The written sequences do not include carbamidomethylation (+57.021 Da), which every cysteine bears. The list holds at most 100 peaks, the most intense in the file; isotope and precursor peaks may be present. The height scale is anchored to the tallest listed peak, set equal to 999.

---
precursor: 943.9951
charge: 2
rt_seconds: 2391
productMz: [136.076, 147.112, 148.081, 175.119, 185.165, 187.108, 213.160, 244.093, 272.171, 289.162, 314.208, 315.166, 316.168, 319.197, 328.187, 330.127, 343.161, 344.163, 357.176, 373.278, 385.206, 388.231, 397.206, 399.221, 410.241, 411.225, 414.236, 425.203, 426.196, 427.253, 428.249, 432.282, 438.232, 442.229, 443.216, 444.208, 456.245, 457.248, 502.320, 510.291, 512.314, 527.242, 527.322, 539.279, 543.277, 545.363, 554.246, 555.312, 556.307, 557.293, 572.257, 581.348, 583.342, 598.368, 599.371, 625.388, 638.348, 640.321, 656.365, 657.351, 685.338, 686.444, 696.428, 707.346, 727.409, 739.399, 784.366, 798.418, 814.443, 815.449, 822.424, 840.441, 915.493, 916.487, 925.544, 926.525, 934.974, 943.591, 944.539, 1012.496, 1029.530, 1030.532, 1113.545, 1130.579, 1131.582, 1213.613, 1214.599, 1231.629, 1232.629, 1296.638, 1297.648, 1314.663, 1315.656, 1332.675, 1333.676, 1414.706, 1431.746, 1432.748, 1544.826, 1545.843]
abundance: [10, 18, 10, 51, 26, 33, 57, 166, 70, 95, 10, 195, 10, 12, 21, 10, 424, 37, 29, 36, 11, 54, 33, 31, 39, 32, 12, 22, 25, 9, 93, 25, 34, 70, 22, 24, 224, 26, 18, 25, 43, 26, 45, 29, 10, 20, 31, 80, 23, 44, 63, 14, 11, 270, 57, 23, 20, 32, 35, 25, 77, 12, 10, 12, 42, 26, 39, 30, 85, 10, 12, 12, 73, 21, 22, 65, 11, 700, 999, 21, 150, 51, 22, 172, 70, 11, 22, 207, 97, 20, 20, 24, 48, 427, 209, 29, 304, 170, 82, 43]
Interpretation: GADVIVTTTNTSEPIVNR, 0.99
Mass error: +0.6 ppm | Intensity explained: 59% | Bonds covered: 14 of 17 | Protein match: Ketimine reductase mu-crystallin (PSYICH_LOCUS1507, A0A9P0CHL8) | Protein's organism: Psylliodes chrysocephalus | Precursor neutral mass: 1885.976 Da
Annotated peaks: y_1 = 175.12 | internal-VI-CO = 185.17 | internal-VI = 213.16 | b_3 = 244.09 | y_2 = 289.16 | internal-IVT = 314.21 | a_4 = 315.17 | a_4 13C = 316.17 | internal-DVI = 328.19 | b_4 = 343.16 | b_4 13C = 344.16 | y_3 = 388.23 | internal-ADVI = 399.22 | internal-DVIV = 427.25 | a_5 = 428.25 | b_5-H2O = 438.23 | b_5 = 456.25 | b_5 13C = 457.25 | a_6 = 527.32 | b_6 = 555.31 | y_5 = 598.37 | y_5 13C = 599.37 | b_7-H2O = 638.35 | b_7 = 656.37 | y_6 = 727.41 | b_8-H2O = 739.40 | y_7 = 814.44 | y_7 13C = 815.45 | b_9-H2O = 840.44 | y_8 = 915.49 | y_9-NH3 = 1012.50 | y_9 = 1029.53 | y_9 13C = 1030.53 | y_10-NH3 = 1113.55 | y_10 = 1130.58 | y_10 13C = 1131.58 | y_11-H2O = 1213.61 | y_11-NH3 = 1214.60 | y_11 = 1231.63 | y_11 13C = 1232.63 | y_12-H2O = 1314.66 | y_12-NH3 = 1315.66 | y_12 = 1332.68 | y_12 13C = 1333.68 | y_13-NH3 = 1414.71 | y_13 = 1431.75 | y_13 13C = 1432.75 | y_14 = 1544.83

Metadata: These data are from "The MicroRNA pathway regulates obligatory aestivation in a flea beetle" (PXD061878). Organism: Psylliodes chrysocephalus. Sample details: material: whole body, adult females (pool of 4). The proteins had been digested by trypsin. Mass spectrometer Q Exactive, fragmentation HCD.